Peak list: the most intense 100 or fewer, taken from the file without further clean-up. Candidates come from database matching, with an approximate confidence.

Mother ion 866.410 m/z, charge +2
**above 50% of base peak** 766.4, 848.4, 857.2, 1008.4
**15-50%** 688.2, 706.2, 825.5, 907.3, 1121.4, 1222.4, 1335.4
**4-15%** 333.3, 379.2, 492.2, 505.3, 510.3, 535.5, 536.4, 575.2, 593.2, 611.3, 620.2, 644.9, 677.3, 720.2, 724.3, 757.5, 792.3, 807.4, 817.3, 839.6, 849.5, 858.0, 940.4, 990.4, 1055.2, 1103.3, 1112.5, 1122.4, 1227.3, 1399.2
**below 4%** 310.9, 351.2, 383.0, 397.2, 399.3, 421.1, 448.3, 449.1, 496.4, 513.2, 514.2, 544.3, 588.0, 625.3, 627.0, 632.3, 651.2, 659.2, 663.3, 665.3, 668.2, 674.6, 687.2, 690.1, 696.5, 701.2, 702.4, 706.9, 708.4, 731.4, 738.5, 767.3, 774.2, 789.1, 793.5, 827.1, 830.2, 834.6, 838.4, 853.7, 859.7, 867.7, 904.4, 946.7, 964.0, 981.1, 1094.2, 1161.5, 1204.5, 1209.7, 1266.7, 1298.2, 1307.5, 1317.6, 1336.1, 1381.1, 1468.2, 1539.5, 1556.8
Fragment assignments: 333.3: y3, 379.2: b4-H2O, 397.2: b4, 448.3: y4, 492.2: b5-H2O, 505.3: y5, 510.3: b5, 593.2: b6-H2O, 611.3: b6, 620.2: y6, 677.3: y7, 696.5: a7, 706.2: b7-H2O, 724.3: b7, 757.5: y15-H2O++, 766.4: y15++, 774.2: y8-H2O, 792.3: y8, 807.4: b8-H2O, 825.5: b8, 857.2: precursor-H2O++, 907.3: y9, 940.4: b9, 990.4: y10-H2O, 1008.4: y10, 1055.2: b10, 1112.5: b11, 1121.4: y11, 1122.4: y11 iso1, 1204.5: y12-H2O, 1222.4: y12, 1266.7: b13-H2O, 1317.6: y13-H2O, 1335.4: y13
Putative IDs:
1. EAPVLTITDDGDGDSAR 99%
Modifications: none
Explained intensity: 70%
Protein match: Multiple sugar transport system substrate-binding protein (SAMN02745229_00753, A0A1M5UV39)
Location: 363-379
Protein's organism: Butyrivibrio fibrisolvens
Measured neutral mass: 1730.805 Da
Order taken from the database: E1-A2, P3-V4, S15-R17

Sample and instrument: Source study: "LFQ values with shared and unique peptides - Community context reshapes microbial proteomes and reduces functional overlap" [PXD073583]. Synthetic consortia of gut-derived bacteria were grown as single cultures, pairwise cultures and four-member communities in YCFA medium with wheat straw fiber or fructose as the carbon source. Proteomes of cell pellets and supernatants were profiled to test how community partners, versus carbon source, shape each species' protein abundance and functional overlap. The sample: medium: YCFA medium. The proteins had been digested by trypsin. For these spectra the fragmentation method was CID. Fragment masses are of low resolution, good to about 0.5 m/z.